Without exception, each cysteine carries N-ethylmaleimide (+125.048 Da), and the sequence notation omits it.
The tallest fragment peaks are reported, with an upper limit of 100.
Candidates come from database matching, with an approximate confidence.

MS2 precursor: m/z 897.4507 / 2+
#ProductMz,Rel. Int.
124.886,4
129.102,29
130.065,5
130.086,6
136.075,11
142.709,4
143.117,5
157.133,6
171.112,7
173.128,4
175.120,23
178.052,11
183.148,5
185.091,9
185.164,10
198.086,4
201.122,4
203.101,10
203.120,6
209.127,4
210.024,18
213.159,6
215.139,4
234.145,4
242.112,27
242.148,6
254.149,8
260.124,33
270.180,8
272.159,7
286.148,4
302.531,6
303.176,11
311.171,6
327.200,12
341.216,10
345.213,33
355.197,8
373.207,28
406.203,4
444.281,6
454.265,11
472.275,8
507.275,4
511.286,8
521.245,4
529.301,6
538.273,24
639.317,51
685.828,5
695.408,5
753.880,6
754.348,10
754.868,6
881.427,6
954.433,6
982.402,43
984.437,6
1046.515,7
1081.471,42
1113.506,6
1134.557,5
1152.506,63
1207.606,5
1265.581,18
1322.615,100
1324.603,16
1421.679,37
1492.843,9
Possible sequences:
1. TTGLVGLAVCDTPHER - 0.99
Formula: C76H124N22O26S; Theoretical neutral mass: 1792.8778 Da; Precursor mass error: +5.0 ppm; Bond coverage: 12 of 15
Assignments: 1322.62 -> y11 | 1152.51 -> y9 | 639.32 -> y5 | 982.40 -> y7 | 1081.47 -> y8 | 1421.68 -> y12 | 260.12 -> b3 | 345.21 -> a4 | 373.21 -> b4 | 242.11 -> b3-H2O | 538.27 -> y4 | 175.12 -> y1 | 1265.58 -> y10 | 327.20 -> int. GLVG | 454.27 -> b5-H2O | 185.16 -> int. LV-CO | 754.35 -> y6 | 203.10 -> b2 | 341.22 -> int. VGLA | 185.09 -> b2-H2O | 511.29 -> b6-H2O | 254.15 -> int. TGL-H2O | 270.18 -> int. GLV | 355.20 -> b4-H2O | 472.28 -> b5 | 171.11 -> int. GL | 272.16 -> int. TGL | 242.15 -> int. GLA | 444.28 -> a5 | 529.30 -> b6 | 213.16 -> int. LV | 143.12 -> int. GL-CO | 695.41 -> b8-H2O | 521.25 -> y4-NH3 | 286.15 -> y2-H2O

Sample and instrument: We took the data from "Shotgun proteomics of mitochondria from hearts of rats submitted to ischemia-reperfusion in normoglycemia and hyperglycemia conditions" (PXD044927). The sample originates from Rattus norvegicus. Sample conditions: material: cardiac mitochondria; treatment: ex vivo ischemia-reperfusion; medium: hyperglycemic Krebs-Henseleit buffer. The protease here was trypsin. Acquired on Q Exactive HF.